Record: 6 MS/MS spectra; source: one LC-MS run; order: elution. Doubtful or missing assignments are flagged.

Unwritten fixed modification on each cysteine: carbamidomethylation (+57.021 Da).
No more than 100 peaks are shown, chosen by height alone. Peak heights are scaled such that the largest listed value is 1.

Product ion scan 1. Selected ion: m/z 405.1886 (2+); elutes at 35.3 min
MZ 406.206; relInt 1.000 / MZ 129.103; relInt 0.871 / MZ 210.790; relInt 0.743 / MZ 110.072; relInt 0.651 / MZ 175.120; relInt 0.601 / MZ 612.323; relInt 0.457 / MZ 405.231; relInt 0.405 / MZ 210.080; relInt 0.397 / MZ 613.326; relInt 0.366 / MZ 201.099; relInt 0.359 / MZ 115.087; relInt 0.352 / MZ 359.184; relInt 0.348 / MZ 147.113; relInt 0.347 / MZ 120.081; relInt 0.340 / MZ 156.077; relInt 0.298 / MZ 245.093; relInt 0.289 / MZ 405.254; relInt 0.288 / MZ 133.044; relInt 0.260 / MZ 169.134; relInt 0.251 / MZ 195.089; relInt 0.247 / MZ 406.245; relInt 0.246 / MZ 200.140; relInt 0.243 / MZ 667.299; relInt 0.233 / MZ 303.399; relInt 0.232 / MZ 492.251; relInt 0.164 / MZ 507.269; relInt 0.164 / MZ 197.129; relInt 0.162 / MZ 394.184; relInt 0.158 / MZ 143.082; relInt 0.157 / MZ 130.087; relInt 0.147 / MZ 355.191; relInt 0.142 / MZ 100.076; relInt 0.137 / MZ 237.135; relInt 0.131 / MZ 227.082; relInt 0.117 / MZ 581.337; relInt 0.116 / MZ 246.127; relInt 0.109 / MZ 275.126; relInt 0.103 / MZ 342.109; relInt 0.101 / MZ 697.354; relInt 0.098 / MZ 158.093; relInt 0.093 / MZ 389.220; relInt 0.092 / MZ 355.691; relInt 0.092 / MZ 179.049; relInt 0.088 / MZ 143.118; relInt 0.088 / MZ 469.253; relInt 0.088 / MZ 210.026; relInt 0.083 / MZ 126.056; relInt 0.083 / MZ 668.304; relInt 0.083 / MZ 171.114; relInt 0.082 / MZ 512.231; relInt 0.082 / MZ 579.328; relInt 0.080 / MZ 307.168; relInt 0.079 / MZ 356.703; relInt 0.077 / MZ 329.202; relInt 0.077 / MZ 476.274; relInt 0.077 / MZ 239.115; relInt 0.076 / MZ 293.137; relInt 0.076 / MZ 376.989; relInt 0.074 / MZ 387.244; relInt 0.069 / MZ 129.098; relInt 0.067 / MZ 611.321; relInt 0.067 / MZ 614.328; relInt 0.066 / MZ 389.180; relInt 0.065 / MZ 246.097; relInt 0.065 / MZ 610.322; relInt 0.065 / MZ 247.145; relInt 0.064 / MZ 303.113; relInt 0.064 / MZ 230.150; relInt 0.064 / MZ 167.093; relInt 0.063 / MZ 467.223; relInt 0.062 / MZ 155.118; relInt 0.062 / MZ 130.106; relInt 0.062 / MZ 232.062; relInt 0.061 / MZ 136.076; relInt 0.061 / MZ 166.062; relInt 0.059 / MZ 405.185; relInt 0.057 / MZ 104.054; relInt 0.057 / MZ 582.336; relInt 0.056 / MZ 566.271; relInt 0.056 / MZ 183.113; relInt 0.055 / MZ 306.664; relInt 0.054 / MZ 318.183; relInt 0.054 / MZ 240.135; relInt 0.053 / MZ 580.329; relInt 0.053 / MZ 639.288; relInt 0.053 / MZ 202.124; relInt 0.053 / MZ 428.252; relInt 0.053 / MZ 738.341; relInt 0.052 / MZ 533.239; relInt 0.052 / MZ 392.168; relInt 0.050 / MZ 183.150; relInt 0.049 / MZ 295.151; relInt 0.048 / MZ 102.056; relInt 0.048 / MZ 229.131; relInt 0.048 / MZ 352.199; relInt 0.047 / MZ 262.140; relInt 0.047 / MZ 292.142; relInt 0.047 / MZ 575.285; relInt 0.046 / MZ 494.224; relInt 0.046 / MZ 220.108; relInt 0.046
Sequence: AACLTHH (high)
Modified residues: only the fixed ones
Monoisotopic mass: 808.3650 Da
Matched intensity: 17%
Cleavage: one end was not made by the enzyme
Fragment ions: 110.072 is Imm-H, 115.087 is a2, 133.044 is Imm-C(cam), 143.082 is b2, 156.077 is y1, 275.126 is y2-H2O, 293.137 is y2, 303.113 is b3, 394.184 is y3, 507.269 is y4, 667.299 is y5, 668.304 is y5 M+1, 738.341 is y6

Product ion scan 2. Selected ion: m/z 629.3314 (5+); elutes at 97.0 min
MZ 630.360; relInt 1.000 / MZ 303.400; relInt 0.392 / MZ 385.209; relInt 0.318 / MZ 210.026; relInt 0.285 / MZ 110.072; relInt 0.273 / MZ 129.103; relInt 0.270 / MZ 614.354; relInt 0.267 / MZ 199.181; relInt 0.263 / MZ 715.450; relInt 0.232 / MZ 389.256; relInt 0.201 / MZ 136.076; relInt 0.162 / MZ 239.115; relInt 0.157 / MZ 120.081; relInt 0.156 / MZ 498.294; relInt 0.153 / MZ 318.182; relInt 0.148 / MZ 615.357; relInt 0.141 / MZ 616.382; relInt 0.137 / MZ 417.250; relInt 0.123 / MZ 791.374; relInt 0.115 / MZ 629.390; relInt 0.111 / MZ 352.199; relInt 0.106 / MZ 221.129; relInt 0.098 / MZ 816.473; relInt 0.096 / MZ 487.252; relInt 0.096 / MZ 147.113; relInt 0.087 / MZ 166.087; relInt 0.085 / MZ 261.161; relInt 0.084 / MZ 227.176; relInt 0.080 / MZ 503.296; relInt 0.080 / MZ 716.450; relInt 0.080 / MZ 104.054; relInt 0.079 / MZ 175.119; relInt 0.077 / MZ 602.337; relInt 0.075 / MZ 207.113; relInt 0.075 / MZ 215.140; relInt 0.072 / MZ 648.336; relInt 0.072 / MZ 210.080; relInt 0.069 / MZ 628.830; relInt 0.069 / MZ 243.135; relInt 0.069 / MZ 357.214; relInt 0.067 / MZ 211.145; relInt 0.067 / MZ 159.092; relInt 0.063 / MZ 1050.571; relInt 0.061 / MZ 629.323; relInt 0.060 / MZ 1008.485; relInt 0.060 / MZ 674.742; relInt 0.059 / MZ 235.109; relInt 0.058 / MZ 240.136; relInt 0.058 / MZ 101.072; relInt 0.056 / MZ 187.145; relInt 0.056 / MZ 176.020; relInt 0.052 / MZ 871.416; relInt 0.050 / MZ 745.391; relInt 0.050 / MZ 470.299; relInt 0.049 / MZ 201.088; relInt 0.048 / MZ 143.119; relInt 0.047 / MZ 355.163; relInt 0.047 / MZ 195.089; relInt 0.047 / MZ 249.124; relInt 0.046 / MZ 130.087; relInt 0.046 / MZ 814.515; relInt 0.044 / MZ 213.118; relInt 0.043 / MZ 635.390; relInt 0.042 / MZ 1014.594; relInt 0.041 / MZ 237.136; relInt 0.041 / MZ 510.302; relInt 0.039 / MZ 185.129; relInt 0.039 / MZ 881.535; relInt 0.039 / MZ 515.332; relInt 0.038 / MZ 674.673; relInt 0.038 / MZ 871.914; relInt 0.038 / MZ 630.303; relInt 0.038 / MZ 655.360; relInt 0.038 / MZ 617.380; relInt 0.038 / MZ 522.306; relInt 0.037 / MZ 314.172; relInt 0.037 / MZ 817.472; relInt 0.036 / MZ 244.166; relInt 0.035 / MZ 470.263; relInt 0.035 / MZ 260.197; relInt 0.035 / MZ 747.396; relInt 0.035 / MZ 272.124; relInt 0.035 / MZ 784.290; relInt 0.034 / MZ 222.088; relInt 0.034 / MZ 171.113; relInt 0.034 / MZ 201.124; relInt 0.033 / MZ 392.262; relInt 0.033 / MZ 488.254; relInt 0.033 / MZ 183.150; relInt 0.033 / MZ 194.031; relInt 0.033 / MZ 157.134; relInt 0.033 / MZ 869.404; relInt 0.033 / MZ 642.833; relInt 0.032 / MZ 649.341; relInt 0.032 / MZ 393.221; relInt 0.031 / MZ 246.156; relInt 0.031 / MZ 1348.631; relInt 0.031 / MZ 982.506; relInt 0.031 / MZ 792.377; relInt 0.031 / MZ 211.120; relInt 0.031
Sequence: THLLGLQKPIYHPMNDCGDHVVLINTR as its M+1 isotope (high)
Modified residues: only the fixed ones
Monoisotopic mass: 3140.6012 Da
Matched intensity: 18%
Fragment ions: 101.072 is Imm-Q, 104.054 is Imm-M, 110.072 is Imm-H, 136.076 is Imm-Y, 175.119 is y1, 211.120 is a2, 239.115 is b2, 352.199 is b3, 503.296 is y4, 522.306 is b5, 616.382 is y5, 617.380 is y5 M+1, 635.390 is b6, 715.450 is y6, 716.450 is y6 M+1, 814.515 is y7

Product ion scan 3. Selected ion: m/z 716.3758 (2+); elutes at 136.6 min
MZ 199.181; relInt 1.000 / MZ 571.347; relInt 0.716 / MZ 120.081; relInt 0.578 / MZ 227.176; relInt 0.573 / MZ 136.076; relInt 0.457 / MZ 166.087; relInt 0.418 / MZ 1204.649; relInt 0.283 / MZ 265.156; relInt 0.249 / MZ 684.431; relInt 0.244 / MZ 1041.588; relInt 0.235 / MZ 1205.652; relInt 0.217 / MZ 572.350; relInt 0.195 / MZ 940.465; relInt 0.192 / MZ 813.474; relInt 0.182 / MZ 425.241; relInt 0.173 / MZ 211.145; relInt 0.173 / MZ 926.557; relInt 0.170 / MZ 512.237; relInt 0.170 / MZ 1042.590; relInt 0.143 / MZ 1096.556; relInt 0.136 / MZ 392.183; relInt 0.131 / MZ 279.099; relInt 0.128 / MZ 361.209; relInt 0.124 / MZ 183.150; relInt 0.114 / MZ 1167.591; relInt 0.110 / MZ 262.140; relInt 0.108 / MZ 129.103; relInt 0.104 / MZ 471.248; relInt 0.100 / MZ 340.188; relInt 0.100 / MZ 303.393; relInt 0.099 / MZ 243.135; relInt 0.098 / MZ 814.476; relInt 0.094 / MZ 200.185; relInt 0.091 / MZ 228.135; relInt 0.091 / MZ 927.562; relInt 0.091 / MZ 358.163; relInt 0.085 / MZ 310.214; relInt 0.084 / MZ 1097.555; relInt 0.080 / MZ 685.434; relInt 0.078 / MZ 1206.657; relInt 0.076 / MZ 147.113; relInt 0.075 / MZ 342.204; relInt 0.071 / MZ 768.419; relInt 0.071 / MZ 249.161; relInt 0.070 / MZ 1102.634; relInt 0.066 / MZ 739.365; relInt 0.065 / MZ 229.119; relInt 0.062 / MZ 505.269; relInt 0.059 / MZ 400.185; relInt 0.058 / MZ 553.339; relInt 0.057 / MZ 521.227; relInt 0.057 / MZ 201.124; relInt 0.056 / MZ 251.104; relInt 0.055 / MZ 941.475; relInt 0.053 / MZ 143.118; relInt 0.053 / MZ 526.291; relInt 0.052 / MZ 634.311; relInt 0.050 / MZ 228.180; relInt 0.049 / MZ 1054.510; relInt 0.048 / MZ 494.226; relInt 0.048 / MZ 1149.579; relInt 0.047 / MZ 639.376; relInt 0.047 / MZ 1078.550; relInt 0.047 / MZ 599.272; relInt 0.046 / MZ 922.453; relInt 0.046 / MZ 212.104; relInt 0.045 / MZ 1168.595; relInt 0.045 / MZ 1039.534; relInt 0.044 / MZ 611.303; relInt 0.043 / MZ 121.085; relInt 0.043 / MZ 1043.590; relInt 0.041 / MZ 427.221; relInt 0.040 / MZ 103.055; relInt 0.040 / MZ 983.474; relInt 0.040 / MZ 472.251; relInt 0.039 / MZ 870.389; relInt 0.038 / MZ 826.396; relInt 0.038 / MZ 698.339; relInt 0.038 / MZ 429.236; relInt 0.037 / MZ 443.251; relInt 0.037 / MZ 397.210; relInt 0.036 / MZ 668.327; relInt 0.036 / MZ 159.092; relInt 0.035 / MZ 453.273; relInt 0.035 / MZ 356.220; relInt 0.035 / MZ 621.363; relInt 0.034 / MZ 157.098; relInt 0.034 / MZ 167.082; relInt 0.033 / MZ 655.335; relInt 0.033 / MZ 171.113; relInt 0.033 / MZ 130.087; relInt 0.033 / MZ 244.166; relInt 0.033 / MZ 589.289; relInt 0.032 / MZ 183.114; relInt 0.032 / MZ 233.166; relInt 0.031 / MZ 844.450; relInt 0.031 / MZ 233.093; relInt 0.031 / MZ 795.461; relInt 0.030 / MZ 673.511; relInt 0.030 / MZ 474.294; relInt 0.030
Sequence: ILDSPLEGDVGAVF (very high)
Modified residues: none
Monoisotopic mass: 1430.7293 Da
Matched intensity: 41%
Cleavage: one end was not made by the enzyme
Fragment ions: 120.081 is Imm-F, 121.085 is Imm-F M+1, 166.087 is y1, 199.181 is a2, 200.185 is a2 M+1, 227.176 is b2, 228.135 is internal-VGA, 228.180 is b2 M+1, 265.156 is y2, 340.188 is internal-PLE, 342.204 is b3, 397.210 is internal-PLEG, 427.221 is internal-SPLE, 429.236 is b4, 512.237 is internal-PLEGD, 526.291 is b5, 611.303 is internal-PLEGDV, 621.363 is b6-H2O, 639.376 is b6, 768.419 is b7, 922.453 is b9-H2O, 940.465 is b9, 941.475 is b9 M+1, 1039.534 is b10, 1078.550 is b11-H2O, 1096.556 is b11, 1097.555 is b11 M+1, 1149.579 is b12-H2O, 1167.591 is b12, 1168.595 is b12 M+1

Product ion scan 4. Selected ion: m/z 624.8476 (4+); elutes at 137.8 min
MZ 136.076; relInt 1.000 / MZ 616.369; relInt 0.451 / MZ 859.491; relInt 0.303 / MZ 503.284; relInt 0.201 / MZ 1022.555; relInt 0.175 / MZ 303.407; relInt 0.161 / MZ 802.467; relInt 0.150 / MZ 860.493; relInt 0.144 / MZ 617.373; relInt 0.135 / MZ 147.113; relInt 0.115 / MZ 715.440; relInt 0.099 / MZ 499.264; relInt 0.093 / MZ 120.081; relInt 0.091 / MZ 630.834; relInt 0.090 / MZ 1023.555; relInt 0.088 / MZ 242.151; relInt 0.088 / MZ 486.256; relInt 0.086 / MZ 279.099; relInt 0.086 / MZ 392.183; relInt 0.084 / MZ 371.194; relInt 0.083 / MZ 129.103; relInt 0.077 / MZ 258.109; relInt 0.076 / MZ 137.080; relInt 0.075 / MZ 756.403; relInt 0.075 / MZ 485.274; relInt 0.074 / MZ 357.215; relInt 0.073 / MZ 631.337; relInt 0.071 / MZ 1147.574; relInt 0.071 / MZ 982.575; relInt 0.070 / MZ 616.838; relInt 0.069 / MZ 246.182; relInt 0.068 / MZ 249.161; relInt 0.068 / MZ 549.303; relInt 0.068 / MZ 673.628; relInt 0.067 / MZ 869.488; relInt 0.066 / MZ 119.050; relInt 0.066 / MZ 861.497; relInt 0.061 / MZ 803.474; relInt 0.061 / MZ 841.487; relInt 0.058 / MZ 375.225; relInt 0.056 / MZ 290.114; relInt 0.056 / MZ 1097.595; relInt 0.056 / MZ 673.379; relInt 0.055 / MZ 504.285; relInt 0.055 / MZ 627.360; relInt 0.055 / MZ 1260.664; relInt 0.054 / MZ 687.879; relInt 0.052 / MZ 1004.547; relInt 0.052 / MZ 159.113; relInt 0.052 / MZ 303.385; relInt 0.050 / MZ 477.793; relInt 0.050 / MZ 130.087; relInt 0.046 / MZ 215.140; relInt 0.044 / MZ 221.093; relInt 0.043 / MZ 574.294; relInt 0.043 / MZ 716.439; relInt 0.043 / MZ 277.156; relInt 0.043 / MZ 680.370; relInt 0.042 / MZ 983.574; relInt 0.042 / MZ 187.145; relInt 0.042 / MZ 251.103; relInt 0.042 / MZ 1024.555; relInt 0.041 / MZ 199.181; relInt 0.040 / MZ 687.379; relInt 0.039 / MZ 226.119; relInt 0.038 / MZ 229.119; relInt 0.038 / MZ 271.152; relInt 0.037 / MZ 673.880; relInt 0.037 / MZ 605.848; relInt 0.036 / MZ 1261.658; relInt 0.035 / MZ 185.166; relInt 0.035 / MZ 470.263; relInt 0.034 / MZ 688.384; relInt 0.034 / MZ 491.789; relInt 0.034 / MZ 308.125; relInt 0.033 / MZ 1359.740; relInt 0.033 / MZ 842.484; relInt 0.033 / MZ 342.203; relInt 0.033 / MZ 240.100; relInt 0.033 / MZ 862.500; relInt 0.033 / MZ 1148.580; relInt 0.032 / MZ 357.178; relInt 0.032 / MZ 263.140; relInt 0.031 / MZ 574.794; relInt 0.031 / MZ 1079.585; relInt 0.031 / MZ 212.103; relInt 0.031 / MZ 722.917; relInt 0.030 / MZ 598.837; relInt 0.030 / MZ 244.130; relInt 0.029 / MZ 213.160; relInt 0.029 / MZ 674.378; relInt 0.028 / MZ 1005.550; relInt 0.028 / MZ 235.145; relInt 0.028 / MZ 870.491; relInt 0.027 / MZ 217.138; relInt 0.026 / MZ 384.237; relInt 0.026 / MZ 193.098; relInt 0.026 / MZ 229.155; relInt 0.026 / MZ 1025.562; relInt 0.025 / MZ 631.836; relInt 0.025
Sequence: NRLDKELIDYIVYGSVIQEVK as its M+2 isotope (very high)
Modified residues: none
Monoisotopic mass: 2493.3479 Da
Matched intensity: 82%
Fragment ions: 129.103 is y1-H2O, 130.087 is y1-NH3, 136.076 is Imm-Y, 137.080 is Imm-Y M+1, 147.113 is y1, 185.166 is internal-IV-CO, 193.098 is internal-YG-CO, 213.160 is internal-IV, 221.093 is internal-YG, 229.119 is internal-LD, 229.155 is y2-NH3, 235.145 is internal-VY-CO, 240.100 is internal-QE-H2O, 242.151 is internal-IQ, 244.130 is internal-DK, 246.182 is y2, 249.161 is internal-YI-CO, 251.103 is internal-DY-CO, 258.109 is internal-QE, 263.140 is internal-VY, 271.152 is b2, 277.156 is internal-YI, 279.099 is internal-DY, 290.114 is internal-YGS-H2O, 308.125 is internal-YGS, 342.203 is internal-LID, 357.178 is internal-QEV, 357.215 is y3-H2O, 371.194 is internal-IQE, 375.225 is y3, 384.237 is b3, 392.183 is internal-IDY, 470.263 is internal-VIQE, 485.274 is y4-H2O, 486.256 is y4-NH3, 491.789 is b8++, 499.264 is b4, 503.284 is y4, 504.285 is y4 M+1, 549.303 is b9++, 616.369 is y5, 617.373 is y5 M+1, 627.360 is b5, 630.834 is b10++, 631.337 is b10++ M+1, 631.836 is b10++ M+2, 687.379 is b11++, 687.879 is b11++ M+1, 688.384 is b11++ M+2, 715.440 is y6, 716.439 is y6 M+1, 756.403 is b6, 802.467 is y7, 803.474 is y7 M+1, 841.487 is y8-H2O, 842.484 is y8-H2O M+1, 859.491 is y8, 860.493 is y8 M+1, 861.497 is y8 M+2, 862.500 is y8 M+3, 869.488 is b7, 870.491 is b7 M+1, 982.575 is b8, 983.574 is b8 M+1, 1004.547 is y9-H2O, 1005.550 is y9-H2O M+1, 1022.555 is y9, 1023.555 is y9 M+1, 1024.555 is y9 M+2, 1025.562 is y9 M+3, 1079.585 is b9-H2O, 1097.595 is b9, 1260.664 is b10, 1261.658 is b10 M+1

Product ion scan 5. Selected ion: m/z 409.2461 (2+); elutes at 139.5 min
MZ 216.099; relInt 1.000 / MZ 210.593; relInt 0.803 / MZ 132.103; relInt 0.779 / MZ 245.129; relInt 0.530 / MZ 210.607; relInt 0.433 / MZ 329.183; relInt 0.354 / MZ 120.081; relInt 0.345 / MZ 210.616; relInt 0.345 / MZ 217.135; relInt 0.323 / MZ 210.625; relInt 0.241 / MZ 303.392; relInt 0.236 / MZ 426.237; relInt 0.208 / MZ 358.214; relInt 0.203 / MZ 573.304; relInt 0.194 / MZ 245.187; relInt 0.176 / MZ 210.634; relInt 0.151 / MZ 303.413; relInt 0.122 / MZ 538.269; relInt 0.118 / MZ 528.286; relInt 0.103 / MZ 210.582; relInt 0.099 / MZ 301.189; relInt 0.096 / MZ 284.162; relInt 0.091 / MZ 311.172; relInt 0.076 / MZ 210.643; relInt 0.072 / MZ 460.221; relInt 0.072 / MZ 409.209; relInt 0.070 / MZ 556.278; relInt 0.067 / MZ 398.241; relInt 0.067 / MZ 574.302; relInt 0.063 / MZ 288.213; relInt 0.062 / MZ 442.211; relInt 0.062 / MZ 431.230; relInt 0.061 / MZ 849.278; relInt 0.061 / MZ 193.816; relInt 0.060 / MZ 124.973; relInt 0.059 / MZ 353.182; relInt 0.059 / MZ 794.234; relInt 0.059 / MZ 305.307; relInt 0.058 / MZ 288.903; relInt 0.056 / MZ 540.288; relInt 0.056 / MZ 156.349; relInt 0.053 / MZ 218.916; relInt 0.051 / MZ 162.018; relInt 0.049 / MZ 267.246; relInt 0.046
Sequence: TNIPFLL (high)
Modified residues: none
Monoisotopic mass: 816.4745 Da
Matched intensity: 54%
Cleavage: one end was not made by the enzyme
Fragment ions: 120.081 is Imm-F, 132.103 is y1, 216.099 is b2, 217.135 is internal-PF-CO, 245.129 is internal-PF, 245.187 is y2, 301.189 is a3, 311.172 is b3-H2O, 329.183 is b3, 358.214 is internal-IPF, 398.241 is a4, 426.237 is b4, 556.278 is b5-NH3, 573.304 is b5, 574.302 is b5 M+1

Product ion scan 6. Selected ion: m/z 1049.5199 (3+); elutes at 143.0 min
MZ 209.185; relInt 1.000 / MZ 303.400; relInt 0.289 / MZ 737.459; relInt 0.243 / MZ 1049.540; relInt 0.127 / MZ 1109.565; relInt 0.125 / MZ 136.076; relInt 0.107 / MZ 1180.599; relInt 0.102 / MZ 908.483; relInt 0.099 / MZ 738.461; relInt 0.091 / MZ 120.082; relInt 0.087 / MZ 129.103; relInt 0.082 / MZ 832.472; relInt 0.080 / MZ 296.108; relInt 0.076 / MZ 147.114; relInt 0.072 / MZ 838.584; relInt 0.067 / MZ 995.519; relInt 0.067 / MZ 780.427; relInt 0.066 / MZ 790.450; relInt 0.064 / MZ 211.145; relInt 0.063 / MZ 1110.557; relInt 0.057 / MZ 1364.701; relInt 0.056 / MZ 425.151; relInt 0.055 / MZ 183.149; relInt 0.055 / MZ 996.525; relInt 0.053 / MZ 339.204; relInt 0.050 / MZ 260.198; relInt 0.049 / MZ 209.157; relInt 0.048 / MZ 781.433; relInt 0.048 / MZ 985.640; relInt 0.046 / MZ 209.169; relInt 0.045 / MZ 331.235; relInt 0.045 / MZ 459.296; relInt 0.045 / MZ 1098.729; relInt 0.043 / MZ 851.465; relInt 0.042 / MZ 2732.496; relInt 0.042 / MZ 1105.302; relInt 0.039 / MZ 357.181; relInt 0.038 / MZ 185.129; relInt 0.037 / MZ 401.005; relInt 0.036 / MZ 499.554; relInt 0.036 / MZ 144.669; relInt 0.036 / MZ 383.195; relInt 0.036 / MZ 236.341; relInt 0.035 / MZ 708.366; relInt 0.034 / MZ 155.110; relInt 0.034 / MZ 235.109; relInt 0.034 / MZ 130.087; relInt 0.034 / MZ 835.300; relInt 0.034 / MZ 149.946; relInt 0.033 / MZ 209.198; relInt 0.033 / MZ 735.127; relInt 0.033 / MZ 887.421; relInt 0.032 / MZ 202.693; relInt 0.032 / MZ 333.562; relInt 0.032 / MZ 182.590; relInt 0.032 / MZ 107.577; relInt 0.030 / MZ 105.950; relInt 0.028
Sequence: GVSYSIEDFLGPLETVEQANSGASYAQALK as its M+2 isotope (moderate) or GVSYSIEDFLGPLETVEQ[Deamidated]ANSGASYAQALK as its M+1 isotope (very low)
Fragment ions, taking the likeliest candidate: 120.082 is Imm-F, 129.103 is a2, 130.087 is y1-NH3, 136.076 is Imm-Y, 147.114 is y1, 260.198 is y2, 331.235 is y3, 357.181 is internal-VEQ, 459.296 is y4, 780.427 is y7, 781.433 is y7 M+1, 851.465 is y8, 908.483 is y9, 995.519 is y10, 996.525 is y10 M+1, 1109.565 is y11, 1180.599 is y12

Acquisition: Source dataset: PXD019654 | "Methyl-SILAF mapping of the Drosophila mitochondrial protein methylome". The sample was sourced from Drosophila melanogaster. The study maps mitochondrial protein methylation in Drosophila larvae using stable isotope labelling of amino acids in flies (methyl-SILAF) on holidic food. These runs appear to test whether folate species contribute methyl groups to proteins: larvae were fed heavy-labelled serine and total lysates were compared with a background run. Digested with trypsin. The technique used to fragment the peptides was HCD.